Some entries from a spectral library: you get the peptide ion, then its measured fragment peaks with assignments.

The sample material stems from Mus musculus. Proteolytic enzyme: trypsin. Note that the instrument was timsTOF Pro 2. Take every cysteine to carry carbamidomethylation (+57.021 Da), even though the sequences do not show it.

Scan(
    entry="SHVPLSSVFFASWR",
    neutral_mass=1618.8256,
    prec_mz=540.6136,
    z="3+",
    peak_list=[(207.083, 6), (214.153, 5), (221.100, 4), (225.098, 8, "b2"), (239.114, 6), (240.130, 7), (243.131, 5), (247.077, 6), (253.654, 6), (263.132, 6), (266.154, 6), (267.148, 7), (276.125, 7), (294.175, 5), (297.118, 6), (298.174, 7, "internal-PLS"), (307.145, 10), (307.159, 5), (321.178, 6), (324.164, 70, "b3"), (327.141, 10), (330.191, 5), (336.668, 7), (344.169, 8, "y2-NH3"), (346.149, 7), (349.186, 7), (361.192, 7, "y2"), (362.179, 16), (367.187, 6), (367.198, 14), (368.229, 5), (370.177, 4), (381.154, 7), (387.202, 5), (395.171, 5), (396.164, 8), (397.237, 10), (401.165, 6), (404.195, 5), (421.220, 11, "b4"), (431.196, 4, "y3-NH3"), (446.193, 6), (446.243, 5), (448.231, 21, "y3"), (457.280, 7), (463.228, 4), (464.235, 5), (466.262, 5), (474.202, 7), (480.281, 6), (483.288, 4), (488.212, 4), (492.161, 7), (502.252, 8), (503.264, 7), (508.719, 5), (519.266, 65, "y4"), (525.322, 6), (534.296, 6, "b5"), (548.218, 6), (551.223, 6), (553.295, 6), (555.349, 5), (557.254, 6), (560.302, 7), (561.275, 4), (563.298, 4), (572.318, 5), (589.347, 5), (591.279, 5), (598.264, 30), (603.323, 5, "b6-H2O"), (604.321, 6), (633.298, 5), (650.338, 6), (663.371, 4), (666.334, 94, "y5"), (672.347, 5), (677.329, 5), (682.387, 5), (684.386, 8), (690.354, 51, "b7-H2O"), (693.358, 6), (707.328, 5), (708.372, 10, "b7"), (709.366, 9), (711.356, 8), (716.474, 6), (722.399, 5), (751.333, 5), (778.394, 4), (780.456, 5), (789.428, 11, "b8-H2O"), (790.428, 13), (807.441, 9, "b8"), (813.403, 100, "y6"), (912.459, 5, "y7"), (954.498, 7, "b9"), (1181.594, 6, "y10-H2O"), (1199.612, 7, "y10")]
)
Estimated probability: 99%

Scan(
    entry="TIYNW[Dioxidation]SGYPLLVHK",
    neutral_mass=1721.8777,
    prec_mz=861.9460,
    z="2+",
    peak_list=[(199.180, 13), (216.139, 10), (216.167, 23), (259.140, 12), (267.158, 23), (276.151, 18), (278.107, 21), (284.169, 53, "y2"), (284.210, 14), (289.077, 17), (328.171, 12), (333.116, 15), (333.182, 16), (344.201, 17), (365.217, 11), (365.229, 11, "y3-H2O"), (383.237, 88, "y3"), (416.287, 22), (438.273, 11), (444.250, 14), (447.221, 11), (462.266, 13), (469.167, 12), (496.178, 66), (510.272, 17), (533.786, 16), (541.320, 13), (546.752, 12), (554.221, 10), (555.220, 14), (560.358, 11, "internal-PLLVH"), (587.369, 11), (595.267, 11), (600.244, 12), (606.273, 14), (612.241, 14), (616.316, 12, "y10^2+"), (634.824, 13), (637.270, 11), (656.826, 13), (673.344, 14, "y11^2+"), (688.446, 12), (704.359, 15), (706.274, 11), (706.461, 100, "y6"), (706.479, 18), (708.322, 12), (713.851, 16), (713.872, 12), (722.357, 12), (730.417, 12), (736.876, 19), (737.411, 12), (741.328, 11), (747.363, 22), (755.381, 77), (756.841, 11), (762.394, 74), (767.289, 11), (775.310, 17), (781.441, 13), (782.881, 15), (811.414, 19, "y13^2+"), (819.336, 10), (822.417, 13), (824.450, 16), (839.441, 10), (847.933, 11), (853.430, 13, "parent-NH3^2+"), (854.990, 11), (857.146, 10), (863.931, 13), (864.945, 12), (869.530, 14, "y7"), (870.547, 12), (886.486, 28), (901.369, 11), (926.546, 71, "y8"), (927.567, 12), (957.377, 13), (987.433, 11), (1012.551, 13), (1013.583, 37, "y9"), (1014.588, 76), (1030.546, 14), (1062.532, 15), (1127.510, 13), (1166.596, 11), (1198.578, 13), (1215.634, 12), (1231.651, 59, "y10"), (1232.639, 14), (1339.668, 11), (1341.634, 11), (1345.698, 40, "y11"), (1346.689, 47), (1408.792, 11), (1492.747, 15), (1508.752, 18, "y12"), (1509.760, 26, "y12 iso1")]
)
Estimated probability: 90%

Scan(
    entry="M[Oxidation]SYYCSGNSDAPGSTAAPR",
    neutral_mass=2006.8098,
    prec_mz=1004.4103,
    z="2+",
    peak_list=[(235.069, 25), (272.166, 34, "y2"), (273.207, 9), (296.112, 10), (307.062, 8), (316.128, 7), (343.200, 7), (343.211, 11, "y3"), (398.137, 60, "b3"), (415.161, 10), (456.152, 7), (496.183, 17), (515.299, 6, "y5"), (516.286, 7), (521.195, 8), (533.208, 6, "a4"), (561.191, 22, "b4"), (575.218, 6), (585.188, 6), (602.202, 10), (602.325, 14, "y6"), (615.254, 13), (619.279, 7), (659.343, 7, "y7"), (659.355, 6), (666.229, 8), (699.226, 14), (721.235, 9, "b5"), (721.274, 9), (722.251, 9), (726.752, 12), (756.397, 100, "y8"), (757.383, 15), (757.421, 7), (769.371, 6), (792.904, 8), (797.886, 10), (799.306, 6), (801.270, 10), (805.885, 7), (806.350, 11), (807.320, 6), (814.894, 6), (817.116, 7), (818.435, 9), (820.310, 7), (824.260, 6), (827.435, 13, "y9"), (828.474, 10), (832.299, 8), (833.157, 6), (873.462, 8), (880.302, 7), (885.889, 7), (887.389, 8, "y17^2+"), (901.411, 9), (918.915, 8), (929.339, 8), (932.370, 7), (942.465, 12, "y10"), (952.327, 12), (954.402, 11), (972.420, 6), (972.921, 10), (973.413, 24), (979.336, 24, "b8"), (979.405, 9), (979.863, 8), (990.354, 7), (995.410, 10, "parent-H2O^2+"), (995.903, 58, "parent-NH3^2+"), (996.891, 10), (1006.353, 8), (1007.132, 10), (1023.387, 8), (1029.495, 15, "y11"), (1030.486, 6), (1032.488, 9), (1089.352, 7), (1142.085, 14), (1142.570, 6), (1143.527, 23, "y12"), (1156.422, 7), (1165.373, 13), (1165.520, 7), (1181.388, 9, "b10"), (1189.373, 7), (1206.418, 7), (1246.553, 8), (1252.427, 23, "b11"), (1254.420, 7), (1287.590, 40, "y14"), (1304.461, 7), (1448.646, 6), (1450.630, 11), (1610.683, 6, "y16"), (1611.725, 8), (1648.455, 8), (1665.587, 7, "b16"), (1666.621, 7)]
)
Estimated probability: 99%

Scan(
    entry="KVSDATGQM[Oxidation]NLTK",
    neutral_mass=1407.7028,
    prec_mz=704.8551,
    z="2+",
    peak_list=[(241.149, 11), (242.106, 13), (284.096, 25), (301.127, 61), (324.088, 14), (329.182, 12), (358.105, 14), (375.153, 16), (384.163, 16), (384.220, 23), (390.135, 12), (394.211, 13), (402.177, 20), (413.219, 12), (429.174, 11), (430.227, 32, "b4"), (430.264, 12), (431.189, 21), (434.156, 11), (442.652, 11), (463.207, 13), (467.715, 13, "b9^2+"), (501.264, 14, "b5"), (502.731, 14), (509.230, 13), (547.278, 13), (556.280, 12), (557.272, 18), (558.284, 16), (558.767, 13), (560.220, 22), (560.354, 14), (567.281, 13), (574.319, 11, "a6"), (599.797, 15), (602.318, 36, "b6"), (605.789, 21), (615.312, 16), (622.316, 19, "y5"), (624.308, 13), (632.312, 12), (634.241, 11), (643.262, 16), (654.274, 11), (658.320, 20), (659.333, 29, "b7"), (664.349, 60), (672.857, 60, "parent-CH4SO^2+"), (673.332, 12), (673.354, 100), (674.345, 16), (685.067, 19), (686.846, 24), (687.339, 17), (690.348, 11), (693.827, 16), (695.312, 15), (696.334, 12), (696.356, 33, "parent-NH3^2+"), (696.840, 87), (725.373, 12), (759.268, 12), (781.344, 11), (797.855, 11), (801.127, 11), (803.353, 11), (808.402, 60), (814.413, 15), (818.354, 12), (845.448, 17), (846.375, 12), (847.438, 11), (896.435, 31), (908.452, 36, "y8"), (915.405, 12), (915.434, 11), (917.398, 14, "b9-NH3"), (919.392, 11), (979.478, 68, "y9"), (980.494, 13), (983.390, 14), (985.458, 23), (1009.522, 26), (1031.471, 11), (1034.503, 11), (1045.526, 13), (1075.505, 17), (1093.554, 12), (1097.525, 11), (1099.534, 12), (1110.564, 53), (1117.551, 29), (1137.512, 13), (1161.558, 12, "b11"), (1176.479, 12), (1181.543, 59, "y11"), (1181.568, 14), (1182.552, 65, "y11 iso1"), (1225.618, 13), (1281.627, 18)]
)
Estimated probability: 99%